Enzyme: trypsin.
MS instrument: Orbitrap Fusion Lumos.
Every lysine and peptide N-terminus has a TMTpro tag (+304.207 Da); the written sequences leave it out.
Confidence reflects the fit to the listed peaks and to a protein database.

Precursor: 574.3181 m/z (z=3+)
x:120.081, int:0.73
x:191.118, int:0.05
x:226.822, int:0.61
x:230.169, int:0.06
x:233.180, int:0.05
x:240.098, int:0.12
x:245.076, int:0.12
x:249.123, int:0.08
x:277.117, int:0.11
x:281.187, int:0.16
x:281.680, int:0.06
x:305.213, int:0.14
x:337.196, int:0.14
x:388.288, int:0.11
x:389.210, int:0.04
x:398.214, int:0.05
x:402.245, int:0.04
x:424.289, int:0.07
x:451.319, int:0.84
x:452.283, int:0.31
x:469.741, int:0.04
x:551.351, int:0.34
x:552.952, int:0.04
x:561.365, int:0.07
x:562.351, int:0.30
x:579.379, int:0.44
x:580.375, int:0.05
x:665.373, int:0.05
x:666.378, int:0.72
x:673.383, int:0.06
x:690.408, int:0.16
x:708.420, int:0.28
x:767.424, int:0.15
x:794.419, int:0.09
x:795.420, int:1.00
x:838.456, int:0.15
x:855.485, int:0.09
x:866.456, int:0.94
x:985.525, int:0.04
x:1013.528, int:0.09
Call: FVDEAFEQK (prob. 99%)
Mods: only the fixed ones | Chemical formula: C67[13C]14H123N13[15N]4O23 | Mass error: -0.2 ppm | Residues whose order the peaks leave open: none
Assigned peaks:
x:120.081, int:0.73, ion:imm(F)
x:191.118, int:0.05, ion:?
x:226.822, int:0.61, ion:?
x:230.169, int:0.06, ion:?
x:233.180, int:0.05, ion:?
x:240.098, int:0.12, ion:?
x:245.076, int:0.12, ion:DE internal
x:249.123, int:0.08, ion:FE-CO internal
x:277.117, int:0.11, ion:FE internal
x:281.187, int:0.16, ion:?
x:281.680, int:0.06, ion:y2-NH3^2+
x:305.213, int:0.14, ion:whole tag
x:337.196, int:0.14, ion:?
x:388.288, int:0.11, ion:?
x:389.210, int:0.04, ion:?
x:398.214, int:0.05, ion:?
x:402.245, int:0.04, ion:?
x:424.289, int:0.07, ion:a1
x:451.319, int:0.84, ion:y1
x:452.283, int:0.31, ion:b1
x:469.741, int:0.04, ion:?
x:551.351, int:0.34, ion:b2
x:552.952, int:0.04, ion:?
x:561.365, int:0.07, ion:y2-H2O
x:562.351, int:0.30, ion:y2-NH3
x:579.379, int:0.44, ion:y2
x:580.375, int:0.05, ion:?
x:665.373, int:0.05, ion:?
x:666.378, int:0.72, ion:b3
x:673.383, int:0.06, ion:?
x:690.408, int:0.16, ion:y3-H2O
x:708.420, int:0.28, ion:y3
x:767.424, int:0.15, ion:a4
x:794.419, int:0.09, ion:?
x:795.420, int:1.00, ion:b4
x:838.456, int:0.15, ion:y4-NH3
x:855.485, int:0.09, ion:y4
x:866.456, int:0.94, ion:b5
x:985.525, int:0.04, ion:a6
x:1013.528, int:0.09, ion:b6